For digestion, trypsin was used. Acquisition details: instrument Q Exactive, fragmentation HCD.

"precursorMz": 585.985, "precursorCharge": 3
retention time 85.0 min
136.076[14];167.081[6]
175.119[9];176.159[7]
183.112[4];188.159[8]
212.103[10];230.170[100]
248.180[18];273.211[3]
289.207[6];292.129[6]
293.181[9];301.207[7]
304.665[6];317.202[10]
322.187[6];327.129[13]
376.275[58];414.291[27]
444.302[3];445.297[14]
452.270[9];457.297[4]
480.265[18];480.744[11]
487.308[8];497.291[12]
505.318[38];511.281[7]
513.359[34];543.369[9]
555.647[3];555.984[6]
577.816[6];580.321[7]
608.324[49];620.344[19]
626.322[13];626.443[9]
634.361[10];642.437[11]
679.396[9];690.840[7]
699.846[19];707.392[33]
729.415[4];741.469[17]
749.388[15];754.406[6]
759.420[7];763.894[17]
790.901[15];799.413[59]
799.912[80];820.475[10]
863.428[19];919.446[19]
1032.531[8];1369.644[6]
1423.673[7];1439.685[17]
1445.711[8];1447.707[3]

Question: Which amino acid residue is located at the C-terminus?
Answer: That is lysine (K).

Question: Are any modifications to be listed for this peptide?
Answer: Yes, record a TMT 6/10/11-plex tag on the N-terminus, carbamidomethylation on C6 and a TMT 6/10/11-plex tag on K10.

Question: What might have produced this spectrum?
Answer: (tmt)-SYQVIC(cam)RDEK(tmt)
Match probability: 0.99
Alternatives: none

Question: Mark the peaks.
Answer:
  376.275 y_1
  505.318 y_2
  620.344 y_3
  317.202 b_1
  480.265 b_2
  608.324 b_3
  707.392 b_4
  820.475 b_5
  626.322 b_8^2+
  690.840 b_9^2+
  487.308 y_2-18
  759.420 y_4-17
  919.446 y_5-17
  1032.531 y_6-17
  289.207 a_1
  452.270 a_2
  679.396 a_4
  136.076 immonium Y
  230.170 tag ion

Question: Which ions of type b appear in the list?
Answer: b1, b2, b3, b4, b5, b8 and b9.